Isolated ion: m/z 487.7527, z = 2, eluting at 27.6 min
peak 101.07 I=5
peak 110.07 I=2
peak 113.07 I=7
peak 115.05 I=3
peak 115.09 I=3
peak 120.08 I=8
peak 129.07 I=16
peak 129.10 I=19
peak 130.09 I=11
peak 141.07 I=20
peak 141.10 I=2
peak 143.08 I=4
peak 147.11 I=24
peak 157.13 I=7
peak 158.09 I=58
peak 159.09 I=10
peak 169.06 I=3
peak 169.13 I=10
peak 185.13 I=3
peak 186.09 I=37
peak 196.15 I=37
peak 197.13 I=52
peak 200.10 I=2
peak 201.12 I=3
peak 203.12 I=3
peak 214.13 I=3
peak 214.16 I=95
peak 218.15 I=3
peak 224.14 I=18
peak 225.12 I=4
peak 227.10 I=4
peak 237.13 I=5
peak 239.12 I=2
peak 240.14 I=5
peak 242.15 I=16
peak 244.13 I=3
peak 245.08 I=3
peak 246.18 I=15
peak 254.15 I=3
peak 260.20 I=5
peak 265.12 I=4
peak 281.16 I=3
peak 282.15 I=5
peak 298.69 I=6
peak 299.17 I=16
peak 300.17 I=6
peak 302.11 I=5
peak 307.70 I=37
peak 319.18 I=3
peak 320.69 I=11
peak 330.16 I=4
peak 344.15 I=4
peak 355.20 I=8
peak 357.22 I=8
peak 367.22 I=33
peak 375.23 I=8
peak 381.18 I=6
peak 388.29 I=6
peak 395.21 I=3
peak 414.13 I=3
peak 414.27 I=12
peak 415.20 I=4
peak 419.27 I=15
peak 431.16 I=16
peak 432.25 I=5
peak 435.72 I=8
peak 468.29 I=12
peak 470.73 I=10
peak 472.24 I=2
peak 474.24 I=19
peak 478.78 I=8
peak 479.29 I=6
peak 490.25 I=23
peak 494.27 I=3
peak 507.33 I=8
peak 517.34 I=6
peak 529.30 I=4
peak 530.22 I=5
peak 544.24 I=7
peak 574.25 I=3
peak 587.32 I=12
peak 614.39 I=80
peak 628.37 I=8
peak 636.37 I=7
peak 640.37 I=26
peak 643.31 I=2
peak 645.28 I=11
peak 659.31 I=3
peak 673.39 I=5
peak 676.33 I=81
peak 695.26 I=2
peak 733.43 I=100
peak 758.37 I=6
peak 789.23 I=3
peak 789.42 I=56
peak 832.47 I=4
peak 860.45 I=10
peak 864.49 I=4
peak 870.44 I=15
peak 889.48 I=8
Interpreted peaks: {"676.33": "y5", "158.09": "a2", "789.42": "y6", "186.09": "b2", "147.11": "y1", "490.25": "y4", "129.10": "y1-H2O", "431.16": "internal WDE", "299.17": "b3", "246.18": "y2", "130.09": "y1-NH3", "159.09": "immonium W", "860.45": "y7", "375.23": "y3", "357.22": "y3-H2O", "544.24": "internal LWDE", "530.22": "internal WDEV", "282.15": "b3-NH3", "415.20": "internal LWD", "330.16": "y5-NH3++", "344.15": "internal DEV", "281.16": "b3-H2O", "169.06": "b2-NH3", "659.31": "y5-NH3", "395.21": "y6++", "472.24": "y4-H2O"}
Interpretation: NALWDEVK
Match probability: 0.99
Other candidates: none
Molecular formula: C44H67N11O14; Calculated mass: 973.4869 Da; Mass error: +4.1 ppm; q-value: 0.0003; Order not fixed by the main ion series: none

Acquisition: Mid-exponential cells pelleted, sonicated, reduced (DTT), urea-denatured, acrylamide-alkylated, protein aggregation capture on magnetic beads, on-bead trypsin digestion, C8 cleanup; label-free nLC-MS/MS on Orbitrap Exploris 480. Conditions of this sample: material: cells; genotype: wild type; treatment: electron donor: methanol; dose: 20 mM; medium: sulfate basal medium with cobalt and vitamin B12; time: mid-exponential phase. Protease: trypsin. Peptides were fragmented with HCD and the spectra were recorded on Orbitrap Exploris 480.